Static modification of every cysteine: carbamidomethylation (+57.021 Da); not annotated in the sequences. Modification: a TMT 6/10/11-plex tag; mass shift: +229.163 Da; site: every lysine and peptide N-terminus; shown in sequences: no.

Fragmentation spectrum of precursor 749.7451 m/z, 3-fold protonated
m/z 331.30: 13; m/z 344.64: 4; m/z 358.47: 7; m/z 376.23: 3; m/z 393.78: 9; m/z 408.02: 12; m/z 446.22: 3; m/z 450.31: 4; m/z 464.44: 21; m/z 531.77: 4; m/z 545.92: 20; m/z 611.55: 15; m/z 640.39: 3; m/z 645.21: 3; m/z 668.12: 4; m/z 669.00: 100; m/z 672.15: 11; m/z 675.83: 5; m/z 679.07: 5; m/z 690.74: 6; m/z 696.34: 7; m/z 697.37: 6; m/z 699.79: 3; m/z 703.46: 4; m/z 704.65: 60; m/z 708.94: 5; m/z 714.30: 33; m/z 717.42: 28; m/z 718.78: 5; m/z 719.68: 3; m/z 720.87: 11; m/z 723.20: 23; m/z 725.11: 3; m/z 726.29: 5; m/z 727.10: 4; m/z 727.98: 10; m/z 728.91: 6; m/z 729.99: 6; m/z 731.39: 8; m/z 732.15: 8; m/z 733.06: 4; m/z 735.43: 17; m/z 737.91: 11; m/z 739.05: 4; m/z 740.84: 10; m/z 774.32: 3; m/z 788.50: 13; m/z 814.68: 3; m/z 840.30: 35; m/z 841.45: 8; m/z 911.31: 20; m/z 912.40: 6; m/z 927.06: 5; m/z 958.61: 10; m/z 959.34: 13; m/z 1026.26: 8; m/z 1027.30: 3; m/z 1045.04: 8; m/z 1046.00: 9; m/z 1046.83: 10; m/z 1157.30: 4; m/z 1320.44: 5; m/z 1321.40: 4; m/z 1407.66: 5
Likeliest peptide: KQVIYMDAPAPEN[Deamidated]GVR
Match confidence: 98%
Modifications: deamidation on N13; Theoretical neutral mass: 2246.2135 Da; Error: -0.0 ppm; Intensity explained: 58%; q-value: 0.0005; From protein: Laminin subunit alpha-1 (LAMA1, P25391); Residues: 1267-1282; Taxon: Homo sapiens; Observed mass: 2246.213 Da
Peaks accounted for:
* 669.00 = b7^2+
* 704.65 = b8^2+
* 840.30 = y8
* 717.42 = y13^2+
* 464.44 = b4^2+
* 911.31 = y9
* 545.92 = b5^2+
* 611.55 = b6^2+
* 331.30 = y3
* 788.50 = b10^2+
* 959.34 = b13^2+
* 408.02 = b3^2+
* 672.15 = y6
* 841.45 = y8 iso1
* 1026.26 = y10
* 912.40 = y9 iso1
* 1407.66 = b8
* 1320.44 = y12
* 726.29 = y7-NH3
* 1321.40 = y12 iso1
* 1157.30 = y11
* 1027.30 = y10 iso1
* 446.22 = y4

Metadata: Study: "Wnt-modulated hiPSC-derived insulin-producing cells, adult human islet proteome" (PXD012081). The sample comes from Homo sapiens. Conditions of this sample: run type: fraction series; material: hiPSC-derived pancreatic endocrine cells and adult pancreatic islets (mixed in TMT pool); extract: basic pH reversed-phase peptide fraction. Proteolysis: trypsin. Acquired on Orbitrap Fusion with CID. The fragment scans are low resolution (about ±0.5 m/z).